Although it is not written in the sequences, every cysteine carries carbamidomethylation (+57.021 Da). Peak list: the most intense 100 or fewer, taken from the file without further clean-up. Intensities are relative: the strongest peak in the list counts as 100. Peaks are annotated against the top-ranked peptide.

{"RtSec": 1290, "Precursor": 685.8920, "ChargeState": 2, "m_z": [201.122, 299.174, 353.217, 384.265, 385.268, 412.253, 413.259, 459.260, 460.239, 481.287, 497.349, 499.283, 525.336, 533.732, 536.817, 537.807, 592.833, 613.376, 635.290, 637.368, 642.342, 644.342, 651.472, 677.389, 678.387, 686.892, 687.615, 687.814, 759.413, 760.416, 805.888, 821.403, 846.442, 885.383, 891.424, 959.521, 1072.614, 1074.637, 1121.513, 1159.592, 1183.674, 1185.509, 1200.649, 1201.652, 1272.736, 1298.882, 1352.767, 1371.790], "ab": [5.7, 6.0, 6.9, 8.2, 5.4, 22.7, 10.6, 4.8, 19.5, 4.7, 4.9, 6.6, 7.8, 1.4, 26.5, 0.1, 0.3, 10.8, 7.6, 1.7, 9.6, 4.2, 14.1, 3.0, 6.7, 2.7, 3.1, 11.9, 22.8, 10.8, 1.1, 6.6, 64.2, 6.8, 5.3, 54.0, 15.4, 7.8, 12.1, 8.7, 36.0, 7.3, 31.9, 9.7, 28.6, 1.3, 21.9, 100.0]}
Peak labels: 201.122 [internal IS] | 299.174 [b(3)] | 412.253 [b(4)] | 413.259 [b(4) 13C] | 525.336 [b(5)] | 536.817 [y(9) 2+] | 677.389 [precursor-NH3 2+] | 759.413 [y(6)] | 760.416 [y(6) 13C] | 846.442 [y(7)] | 959.521 [y(8)] | 1072.614 [y(9)] | 1200.649 [y(10)] | 1201.652 [y(10) 13C]
Candidate sequences:
1. VAQLISDNKINR (probable, 90%)
PTMs: none | Calculated mass: 1369.7678 Da | Backbone bonds with an ion: 5 of 11 | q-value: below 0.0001 | Precursor neutral mass: 1369.769 Da

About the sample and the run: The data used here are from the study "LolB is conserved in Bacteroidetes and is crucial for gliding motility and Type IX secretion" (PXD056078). The origin of the sample is Flavobacterium johnsoniae. Cleavage enzyme: trypsin. Instrument of acquisition: timsTOF Pro.